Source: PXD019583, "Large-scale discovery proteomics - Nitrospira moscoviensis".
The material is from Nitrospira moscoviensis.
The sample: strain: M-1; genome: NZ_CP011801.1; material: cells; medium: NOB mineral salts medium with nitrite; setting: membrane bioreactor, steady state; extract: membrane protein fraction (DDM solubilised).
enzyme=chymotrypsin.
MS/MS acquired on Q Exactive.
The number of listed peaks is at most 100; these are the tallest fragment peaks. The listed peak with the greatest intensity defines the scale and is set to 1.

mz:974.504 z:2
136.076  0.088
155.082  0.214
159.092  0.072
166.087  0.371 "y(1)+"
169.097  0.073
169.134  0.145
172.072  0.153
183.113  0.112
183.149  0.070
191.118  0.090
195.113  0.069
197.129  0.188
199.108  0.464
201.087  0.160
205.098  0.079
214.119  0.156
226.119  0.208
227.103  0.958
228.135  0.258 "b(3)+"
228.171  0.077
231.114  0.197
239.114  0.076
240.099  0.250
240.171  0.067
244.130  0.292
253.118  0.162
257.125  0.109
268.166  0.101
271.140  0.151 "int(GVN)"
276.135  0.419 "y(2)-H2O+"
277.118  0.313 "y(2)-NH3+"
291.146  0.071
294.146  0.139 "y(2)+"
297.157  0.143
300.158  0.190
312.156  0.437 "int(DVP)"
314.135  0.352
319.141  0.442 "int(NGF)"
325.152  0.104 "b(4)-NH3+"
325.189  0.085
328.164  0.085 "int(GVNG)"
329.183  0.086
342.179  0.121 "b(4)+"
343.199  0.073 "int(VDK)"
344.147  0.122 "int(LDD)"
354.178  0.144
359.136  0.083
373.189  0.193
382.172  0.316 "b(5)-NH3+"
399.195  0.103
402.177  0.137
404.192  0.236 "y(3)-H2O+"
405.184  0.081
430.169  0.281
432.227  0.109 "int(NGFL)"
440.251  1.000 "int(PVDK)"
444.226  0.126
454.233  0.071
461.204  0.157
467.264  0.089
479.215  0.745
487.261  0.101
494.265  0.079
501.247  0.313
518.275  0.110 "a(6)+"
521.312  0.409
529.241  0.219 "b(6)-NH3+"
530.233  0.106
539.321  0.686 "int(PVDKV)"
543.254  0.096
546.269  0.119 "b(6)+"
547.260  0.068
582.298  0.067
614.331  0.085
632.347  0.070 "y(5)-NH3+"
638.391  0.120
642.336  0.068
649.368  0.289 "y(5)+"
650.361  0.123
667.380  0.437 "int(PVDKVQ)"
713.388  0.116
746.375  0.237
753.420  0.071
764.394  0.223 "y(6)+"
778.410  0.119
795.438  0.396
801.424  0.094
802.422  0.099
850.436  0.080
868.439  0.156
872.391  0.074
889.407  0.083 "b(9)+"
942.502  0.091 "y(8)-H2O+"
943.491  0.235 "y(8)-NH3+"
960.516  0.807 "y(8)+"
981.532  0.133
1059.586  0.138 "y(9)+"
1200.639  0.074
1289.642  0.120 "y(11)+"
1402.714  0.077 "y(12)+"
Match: AGVNGFLDDVPVDKVQQF (prob. 90%)
Modifications: none | Chemical formula: C88H134N22O28 | Theoretical neutral mass: 1946.9738 Da | Bond coverage: 10 of 17 | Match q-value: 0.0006 | Taxon: Nitrospira moscoviensis
Probable second peptide in the scan: EAVVKGEPFLEPGLPESF (2+, m/z 973.01): b(2)+ 201.087, y(2)+ 253.118, b(3)+ 300.158, y(4)+ 479.215, b(7)+ 713.388, y(7)+ 746.375